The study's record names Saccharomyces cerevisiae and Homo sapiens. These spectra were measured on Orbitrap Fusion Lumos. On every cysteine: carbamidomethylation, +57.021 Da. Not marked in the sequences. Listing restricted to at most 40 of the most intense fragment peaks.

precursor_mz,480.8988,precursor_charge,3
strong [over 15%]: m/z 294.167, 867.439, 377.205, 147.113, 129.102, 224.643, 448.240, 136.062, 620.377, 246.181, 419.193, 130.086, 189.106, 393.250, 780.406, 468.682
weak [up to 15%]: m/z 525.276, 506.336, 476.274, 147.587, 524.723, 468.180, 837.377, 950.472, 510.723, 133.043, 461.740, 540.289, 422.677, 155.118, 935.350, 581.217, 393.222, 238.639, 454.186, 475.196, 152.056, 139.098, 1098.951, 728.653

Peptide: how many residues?
11 amino acid residues.

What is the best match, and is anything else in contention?
RHT[Phospho]VSCNIFVK
Probability correct: 99%

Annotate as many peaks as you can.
{"b_2": 294.167, "y_7": 867.439, "b_3-98": 377.205, "y_1": 147.113, "y_1-18": 129.102, "precursor-98(3+)": 448.240, "y_5": 620.377, "y_2": 246.181, "b_7-98(2+)": 419.193, "y_1-17": 130.086, "b_3-98(2+)": 189.106, "y_3": 393.250, "y_6": 780.406, "y_9-98(2+)": 525.276, "y_4": 506.336, "b_4-98": 476.274, "b_2(2+)": 147.587, "b_8(2+)": 524.723, "b_7(2+)": 468.180, "b_7-98": 837.377, "immonium C(cam)": 133.043, "b_7": 935.350, "b_4-98(2+)": 238.639, "internal SCNI": 475.196}

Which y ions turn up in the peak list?
y1, y2, y3, y4, y5, y6 and y7.